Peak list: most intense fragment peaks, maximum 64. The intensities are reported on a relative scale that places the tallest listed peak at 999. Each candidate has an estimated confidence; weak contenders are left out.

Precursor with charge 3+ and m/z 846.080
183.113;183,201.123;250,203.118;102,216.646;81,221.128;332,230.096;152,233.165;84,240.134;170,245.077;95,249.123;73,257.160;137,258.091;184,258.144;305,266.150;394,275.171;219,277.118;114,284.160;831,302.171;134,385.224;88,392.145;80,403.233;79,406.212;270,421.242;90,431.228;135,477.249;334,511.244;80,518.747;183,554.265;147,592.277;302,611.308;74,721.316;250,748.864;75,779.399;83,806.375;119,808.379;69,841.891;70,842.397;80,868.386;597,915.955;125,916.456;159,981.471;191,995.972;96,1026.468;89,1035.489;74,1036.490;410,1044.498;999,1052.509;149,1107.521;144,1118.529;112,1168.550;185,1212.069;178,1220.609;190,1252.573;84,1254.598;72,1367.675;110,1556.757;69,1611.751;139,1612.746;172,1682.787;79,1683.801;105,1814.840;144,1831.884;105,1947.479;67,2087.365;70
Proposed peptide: ISTFPC(cam)PRPAELDALFEDAMQK, 99%
PTMs: carbamidomethylation on C6 | Formula: C112H174N28O35S2 | Calculated monoisotopic mass: 2535.2138 Da | Bonds covered: 14 of 21 | Source protein: Peroxisomal bifunctional enzyme (EHHADH, A0A671Z256) | Species: Sparus aurata
Labelled peaks:
183.113;183 <b2-H2O>,201.123;250 <b2>,203.118;102 <?>,216.646;81 <?>,221.128;332 <TF-CO internal>,230.096;152 <PC(cam)-CO internal>,233.165;84 <?>,240.134;170 <?>,245.077;95 <ED internal>,249.123;73 <TF internal>,257.160;137 <y2-H2O>,258.091;184 <PC(cam) internal>,258.144;305 <y2-NH3>,266.150;394 <?>,275.171;219 <y2>,277.118;114 <FE internal>,284.160;831 <b3-H2O>,302.171;134 <b3>,385.224;88 <?>,392.145;80 <FED internal>,403.233;79 <?>,406.212;270 <y3>,421.242;90 <?>,431.228;135 <b4-H2O>,477.249;334 <y4>,511.244;80 <PC(cam)PR internal>,518.747;183 <?>,554.265;147 <?>,592.277;302 <y5>,611.308;74 <?>,721.316;250 <y6>,748.864;75 <?>,779.399;83 <?>,806.375;119 <?>,808.379;69 <y21^3+>,841.891;70 <?>,842.397;80 <?>,868.386;597 <y7>,915.955;125 <y16^2+>,916.456;159 <y16^2+ isotope>,981.471;191 <y8>,995.972;96 <y17^2+>,1026.468;89 <?>,1035.489;74 <y9-NH3>,1036.490;410 <?>,1044.498;999 <y18^2+>,1052.509;149 <y9>,1107.521;144 <?>,1118.529;112 <?>,1168.550;185 <y20^2+>,1212.069;178 <y21^2+>,1220.609;190 <?>,1252.573;84 <?>,1254.598;72 <?>,1367.675;110 <?>,1556.757;69 <?>,1611.751;139 <?>,1612.746;172 <?>,1682.787;79 <?>,1683.801;105 <?>,1814.840;144 <?>,1831.884;105 <?>,1947.479;67 <?>,2087.365;70 <?>

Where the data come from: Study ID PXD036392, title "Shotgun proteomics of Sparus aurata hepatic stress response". Organism(s): Sparus aurata. Sample details: material: liver; trial: net handling; time: 45 days. Protease for the digest: trypsin. Recorded on Q Exactive.